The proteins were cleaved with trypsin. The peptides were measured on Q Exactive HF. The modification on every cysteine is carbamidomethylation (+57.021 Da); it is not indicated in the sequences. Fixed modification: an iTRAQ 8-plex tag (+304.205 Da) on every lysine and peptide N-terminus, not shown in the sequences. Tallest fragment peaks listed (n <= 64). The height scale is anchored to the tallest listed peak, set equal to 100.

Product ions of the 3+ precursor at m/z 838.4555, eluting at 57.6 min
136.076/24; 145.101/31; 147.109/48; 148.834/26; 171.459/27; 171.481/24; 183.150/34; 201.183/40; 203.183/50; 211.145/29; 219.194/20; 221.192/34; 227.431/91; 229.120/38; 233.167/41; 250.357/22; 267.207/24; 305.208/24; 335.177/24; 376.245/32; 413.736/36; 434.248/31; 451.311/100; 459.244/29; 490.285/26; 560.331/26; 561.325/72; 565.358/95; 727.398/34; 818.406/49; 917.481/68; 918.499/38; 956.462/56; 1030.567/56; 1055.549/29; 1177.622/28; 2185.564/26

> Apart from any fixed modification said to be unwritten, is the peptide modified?
None.

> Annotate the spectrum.
| m/z | ion |
|---|---|
| 305.208 | intact tag |
| 376.245 | b1+ |
| 451.311 | y1+ |
| 490.285 | b2+ |
| 561.325 | b3+ |
| 565.358 | y3+ |
| 818.406 | b5+ |
| 917.481 | b6+ |
| 1030.567 | b7+ |
| 1177.622 | b8+ |

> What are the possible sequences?
ANAPCVIFIDELDSVGGK
Reliability: 0.99